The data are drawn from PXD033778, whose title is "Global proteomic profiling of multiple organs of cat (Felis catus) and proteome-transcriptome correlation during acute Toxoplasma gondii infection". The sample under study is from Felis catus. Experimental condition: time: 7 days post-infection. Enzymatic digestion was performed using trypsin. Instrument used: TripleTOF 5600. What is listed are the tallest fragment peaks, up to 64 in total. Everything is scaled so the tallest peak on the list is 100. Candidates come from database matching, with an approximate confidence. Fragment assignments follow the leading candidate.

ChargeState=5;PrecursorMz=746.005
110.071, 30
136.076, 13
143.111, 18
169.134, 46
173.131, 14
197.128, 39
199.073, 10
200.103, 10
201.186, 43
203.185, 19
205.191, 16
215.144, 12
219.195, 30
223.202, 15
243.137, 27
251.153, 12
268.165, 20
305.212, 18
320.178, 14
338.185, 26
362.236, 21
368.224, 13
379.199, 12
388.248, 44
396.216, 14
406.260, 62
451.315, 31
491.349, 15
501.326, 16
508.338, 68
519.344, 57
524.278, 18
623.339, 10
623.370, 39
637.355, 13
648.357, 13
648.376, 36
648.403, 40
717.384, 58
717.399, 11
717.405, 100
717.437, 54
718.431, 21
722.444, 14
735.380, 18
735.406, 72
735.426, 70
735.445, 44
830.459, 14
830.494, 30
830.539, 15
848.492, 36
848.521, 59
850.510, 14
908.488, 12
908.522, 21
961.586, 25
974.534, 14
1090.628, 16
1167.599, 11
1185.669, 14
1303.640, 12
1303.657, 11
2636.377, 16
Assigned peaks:
717.405 → b4-H2O
735.426 → b4
508.338 → y2
406.260 → b1
519.344 → b2
623.370 → y3
648.376 → b3
848.492 → b5
451.315 → y1
830.494 → b5-H2O
110.071 → Imm-H
961.586 → b6
268.165 → int. PVA
305.212 → tag ion
524.278 → int. PVAQQ
2636.377 → y21
1090.628 → b7
501.326 → b2-H2O
491.349 → a2
722.444 → y4
908.488 → y6
1303.640 → y9
Interpretation: [+304.2054]-TIESILEPVAQQISHLVIM[+15.9949]HEEGEVDGK[+304.2054]
ID confidence: 90%
Molecular formula: C149[13C]14H269N41[15N]2O53S; Theoretical neutral mass: 3724.9807 Da; Species: Felis catus; Neutral mass: 3724.989 Da